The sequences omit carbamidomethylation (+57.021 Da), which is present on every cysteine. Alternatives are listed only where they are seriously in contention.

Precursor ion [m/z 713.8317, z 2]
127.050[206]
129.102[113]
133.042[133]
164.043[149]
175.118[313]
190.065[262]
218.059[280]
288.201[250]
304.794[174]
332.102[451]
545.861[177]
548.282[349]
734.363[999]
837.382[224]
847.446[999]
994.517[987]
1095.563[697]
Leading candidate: CGNTFLWMELR
P(correct): 99%
Also possible: n/a
Mods: only the fixed ones; Formula: C63H95N17O17S2; Monoisotopic mass: 1425.6533 Da; Precursor mass error: -3.1 ppm; Matched intensity: 85%; Backbone bonds with an ion: 8 of 10; Source protein: Type 2 phosphatidylinositol 4,5-bisphosphate 4-phosphatase (PIP4P2, Q8N4L2); Residues: 157-167; Protein's organism: Homo sapiens; Neutral mass: 1425.649 Da
Annotated peaks: {"734.363": "y5", "847.446": "y6", "994.517": "y7", "1095.563": "y8", "332.102": "b3", "548.282": "y4", "175.118": "y1", "218.059": "b2", "190.065": "a2", "288.201": "y2", "133.042": "a1"}

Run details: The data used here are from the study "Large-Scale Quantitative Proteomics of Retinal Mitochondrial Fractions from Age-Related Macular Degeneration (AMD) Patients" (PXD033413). Source species: Homo sapiens. Experimental condition: material: retinal pigment epithelium, organelle-enriched fraction; clinical group: no AMD (Minnesota Grading System stage 1). Proteins were digested with trypsin. The instrument was Orbitrap Fusion Lumos.